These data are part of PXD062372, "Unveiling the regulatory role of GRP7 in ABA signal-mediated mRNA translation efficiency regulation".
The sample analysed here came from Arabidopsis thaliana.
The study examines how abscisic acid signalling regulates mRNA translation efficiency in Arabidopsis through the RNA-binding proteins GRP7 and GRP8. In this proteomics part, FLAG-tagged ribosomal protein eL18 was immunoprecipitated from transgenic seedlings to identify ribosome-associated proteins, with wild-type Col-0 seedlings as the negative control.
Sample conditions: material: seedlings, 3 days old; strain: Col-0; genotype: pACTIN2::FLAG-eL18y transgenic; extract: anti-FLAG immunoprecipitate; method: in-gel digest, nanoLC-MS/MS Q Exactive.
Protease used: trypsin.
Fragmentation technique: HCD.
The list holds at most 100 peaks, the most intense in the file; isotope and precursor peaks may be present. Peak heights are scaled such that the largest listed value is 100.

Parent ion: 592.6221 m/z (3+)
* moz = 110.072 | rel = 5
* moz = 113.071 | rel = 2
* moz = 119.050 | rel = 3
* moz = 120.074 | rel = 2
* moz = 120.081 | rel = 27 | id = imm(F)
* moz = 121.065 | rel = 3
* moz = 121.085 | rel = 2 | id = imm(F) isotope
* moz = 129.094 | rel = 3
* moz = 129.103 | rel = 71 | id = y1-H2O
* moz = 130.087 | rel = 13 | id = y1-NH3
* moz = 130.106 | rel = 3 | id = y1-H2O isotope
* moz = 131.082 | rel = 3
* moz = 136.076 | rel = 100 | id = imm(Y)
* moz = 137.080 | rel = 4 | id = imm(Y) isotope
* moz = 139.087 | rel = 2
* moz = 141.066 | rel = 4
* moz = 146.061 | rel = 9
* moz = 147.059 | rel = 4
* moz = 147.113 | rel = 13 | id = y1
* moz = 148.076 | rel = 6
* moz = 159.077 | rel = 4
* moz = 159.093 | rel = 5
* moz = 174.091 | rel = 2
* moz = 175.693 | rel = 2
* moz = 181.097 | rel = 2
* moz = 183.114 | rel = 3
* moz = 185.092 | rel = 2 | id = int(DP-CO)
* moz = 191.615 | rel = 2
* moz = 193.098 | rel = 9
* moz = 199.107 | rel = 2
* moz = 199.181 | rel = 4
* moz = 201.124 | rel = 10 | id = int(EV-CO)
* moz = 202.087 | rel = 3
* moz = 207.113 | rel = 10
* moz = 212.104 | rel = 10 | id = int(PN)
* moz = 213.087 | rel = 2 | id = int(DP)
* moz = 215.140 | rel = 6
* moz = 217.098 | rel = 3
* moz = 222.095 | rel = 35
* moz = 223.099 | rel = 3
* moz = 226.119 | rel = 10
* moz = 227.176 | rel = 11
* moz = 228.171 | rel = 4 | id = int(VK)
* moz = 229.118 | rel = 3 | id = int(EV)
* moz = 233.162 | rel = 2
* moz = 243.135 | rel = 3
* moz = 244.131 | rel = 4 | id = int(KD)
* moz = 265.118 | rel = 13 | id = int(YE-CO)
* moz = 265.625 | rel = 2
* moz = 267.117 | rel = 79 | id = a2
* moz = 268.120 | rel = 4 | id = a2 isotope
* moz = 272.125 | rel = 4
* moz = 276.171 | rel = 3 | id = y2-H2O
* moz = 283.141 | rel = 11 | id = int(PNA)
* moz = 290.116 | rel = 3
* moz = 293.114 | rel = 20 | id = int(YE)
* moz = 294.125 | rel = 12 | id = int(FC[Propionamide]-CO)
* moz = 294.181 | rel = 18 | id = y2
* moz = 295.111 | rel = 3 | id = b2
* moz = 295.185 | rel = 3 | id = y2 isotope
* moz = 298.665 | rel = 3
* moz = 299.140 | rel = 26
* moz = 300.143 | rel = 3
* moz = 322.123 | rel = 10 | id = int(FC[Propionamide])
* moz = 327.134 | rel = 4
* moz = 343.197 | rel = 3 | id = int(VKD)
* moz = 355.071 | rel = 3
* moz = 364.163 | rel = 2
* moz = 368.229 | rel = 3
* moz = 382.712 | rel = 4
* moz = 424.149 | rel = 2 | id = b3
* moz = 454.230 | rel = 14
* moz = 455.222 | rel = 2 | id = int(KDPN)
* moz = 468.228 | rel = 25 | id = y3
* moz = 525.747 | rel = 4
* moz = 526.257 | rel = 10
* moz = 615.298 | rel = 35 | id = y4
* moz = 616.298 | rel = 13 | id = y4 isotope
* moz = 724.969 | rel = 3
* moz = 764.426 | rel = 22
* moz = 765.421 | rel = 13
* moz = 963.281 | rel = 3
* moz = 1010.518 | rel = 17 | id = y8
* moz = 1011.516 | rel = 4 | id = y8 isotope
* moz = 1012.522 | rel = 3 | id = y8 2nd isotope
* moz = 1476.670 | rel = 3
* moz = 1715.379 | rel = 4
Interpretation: MYEVKDPNAIFC[Propionamide]FK, probability 75%